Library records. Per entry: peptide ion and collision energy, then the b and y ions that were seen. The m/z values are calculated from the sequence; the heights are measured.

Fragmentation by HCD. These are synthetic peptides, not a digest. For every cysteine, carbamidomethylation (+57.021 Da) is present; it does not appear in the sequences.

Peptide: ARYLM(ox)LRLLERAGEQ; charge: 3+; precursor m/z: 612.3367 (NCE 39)
147.076 = 1.00 = y1
228.146 = 0.44 = b2
391.209 = 0.22 = b3
460.760 = 0.11 = b7^2+
504.293 = 0.56 = b4
536.299 = 0.11 = y9^2+
560.279 = 0.33 = y5
592.841 = 0.44 = y10^2+
638.366 = 0.11 = b10^2+
651.328 = 0.22 = b5
689.321 = 0.33 = y6
722.901 = 0.22 = y12^2+
764.412 = 0.11 = b6
802.405 = 0.67 = y7
915.489 = 0.89 = y8

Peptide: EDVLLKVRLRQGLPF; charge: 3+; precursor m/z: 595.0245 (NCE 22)
166.086 = 0.08 = y1
245.077 = 0.37 = b2
263.139 = 0.65 = y2
344.145 = 0.26 = b3
457.229 = 0.09 = b4
543.333 = 0.17 = y9^2+
570.313 = 0.05 = b5
607.380 = 0.59 = y10^2+
611.885 = 0.03 = b10^2+
663.922 = 0.90 = y11^2+
720.464 = 1.00 = y12^2+
760.967 = 0.80 = b13^2+
769.998 = 0.62 = y13^2+
827.512 = 0.15 = y14^2+

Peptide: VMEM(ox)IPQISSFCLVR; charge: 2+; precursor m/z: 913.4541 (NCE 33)
175.119 = 0.05 = y1
231.116 = 0.08 = b2
360.159 = 0.12 = b3
387.271 = 0.01 = y3
507.194 = 0.20 = b4
547.302 = 0.02 = y4
603.819 = 0.06 = y10^2+
620.278 = 0.03 = b5
694.370 = 0.02 = y5
781.403 = 0.04 = y6
868.435 = 0.14 = y7
981.519 = 0.07 = y8
1109.577 = 0.04 = y9
1206.630 = 1.00 = y10
1319.714 = 0.05 = y11